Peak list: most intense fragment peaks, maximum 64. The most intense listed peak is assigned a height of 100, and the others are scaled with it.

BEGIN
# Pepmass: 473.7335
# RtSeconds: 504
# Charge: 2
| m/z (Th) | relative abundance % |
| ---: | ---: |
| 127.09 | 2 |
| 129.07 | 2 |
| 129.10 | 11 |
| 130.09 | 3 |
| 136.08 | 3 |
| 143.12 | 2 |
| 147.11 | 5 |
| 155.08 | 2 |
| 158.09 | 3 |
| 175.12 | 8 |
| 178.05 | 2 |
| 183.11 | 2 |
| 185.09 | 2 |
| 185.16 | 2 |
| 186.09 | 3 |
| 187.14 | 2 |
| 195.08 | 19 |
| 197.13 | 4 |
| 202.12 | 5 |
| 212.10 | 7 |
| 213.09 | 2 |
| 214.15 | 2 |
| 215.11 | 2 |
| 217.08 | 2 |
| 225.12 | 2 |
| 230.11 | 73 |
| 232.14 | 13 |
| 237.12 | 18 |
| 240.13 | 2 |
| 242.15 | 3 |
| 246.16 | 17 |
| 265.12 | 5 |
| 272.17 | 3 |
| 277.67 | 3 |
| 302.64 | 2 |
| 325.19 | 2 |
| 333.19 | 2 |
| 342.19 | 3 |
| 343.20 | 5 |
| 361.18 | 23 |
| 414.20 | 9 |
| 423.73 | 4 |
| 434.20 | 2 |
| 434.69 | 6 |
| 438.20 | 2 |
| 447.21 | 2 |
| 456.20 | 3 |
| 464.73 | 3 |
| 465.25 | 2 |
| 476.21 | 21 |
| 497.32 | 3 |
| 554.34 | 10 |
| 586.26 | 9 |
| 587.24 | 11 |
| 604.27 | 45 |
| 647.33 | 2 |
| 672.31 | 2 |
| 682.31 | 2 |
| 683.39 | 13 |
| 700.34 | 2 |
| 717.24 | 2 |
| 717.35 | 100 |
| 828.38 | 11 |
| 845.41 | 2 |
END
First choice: TQIQDEGR
Match confidence: 0.99
Modifications: none
Calculated monoisotopic mass: 945.4516 Da
Precursor error: +0.9 ppm
Intensity explained: 66%
Bond coverage: 7 of 7
Neutral mass: 945.452 Da
Identified fragments: 175.12 y1 +R; 232.14 y2 +G; 361.18 y3 +E; 476.21 y4 +D; 604.27 y5 +Q; 302.64 y5^2+; 717.35 y6 +I; 845.41 y7 +Q; 230.11 b2 +TQ; 343.20 b3 +I; 158.09 y1-17; 215.11 y2-17; 586.26 y5-18; 587.24 y5-17; 828.38 y7-17; 414.20 y7-18^2+; 212.10 b2-18; 213.09 b2-17; 325.19 b3-18; 202.12 a2; 214.15 internal QI-28; 242.15 internal QI

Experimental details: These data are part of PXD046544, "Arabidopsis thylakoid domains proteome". Organism of origin: Arabidopsis thaliana. Proteins were digested with trypsin. Acquisition details: instrument Q Exactive, fragmentation HCD.